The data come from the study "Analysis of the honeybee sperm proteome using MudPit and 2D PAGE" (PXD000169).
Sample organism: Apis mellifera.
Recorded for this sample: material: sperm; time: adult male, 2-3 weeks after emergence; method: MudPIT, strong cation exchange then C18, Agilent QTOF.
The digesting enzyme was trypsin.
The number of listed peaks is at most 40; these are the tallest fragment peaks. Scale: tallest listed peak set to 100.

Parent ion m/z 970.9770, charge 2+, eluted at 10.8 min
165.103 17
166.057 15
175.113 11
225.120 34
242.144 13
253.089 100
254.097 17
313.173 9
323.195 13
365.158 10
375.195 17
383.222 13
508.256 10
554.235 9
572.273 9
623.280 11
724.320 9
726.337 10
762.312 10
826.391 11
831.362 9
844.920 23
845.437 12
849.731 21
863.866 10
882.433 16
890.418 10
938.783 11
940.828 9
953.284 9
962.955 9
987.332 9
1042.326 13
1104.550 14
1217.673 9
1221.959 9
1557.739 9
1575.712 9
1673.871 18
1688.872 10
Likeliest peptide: DHLQETITLKEEEAER (confidence 99%)
Modified residues: none | Elemental formula: C81H133N23O32 | Precursor error: -4.8 ppm | Backbone bonds with an ion: 9 of 15 | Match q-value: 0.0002 | Protein's organism: Apis mellifera | Neutral mass: 1939.939 Da | Specificity: one end was not made by the enzyme | Order not shown by the fragments: D1-H2, Q4-E5, T8-L9, A14-E15
Fragment matches: {"y1": 175.113, "b2": 253.089, "b2 isotope": 254.097, "y3": 375.195, "b5": 623.280, "b6": 724.320, "y6": 762.312, "y14++": 844.920, "y7": 890.418, "y9": 1104.550, "y10": 1217.673, "y13-H2O": 1557.739, "y13": 1575.712, "y14": 1688.872}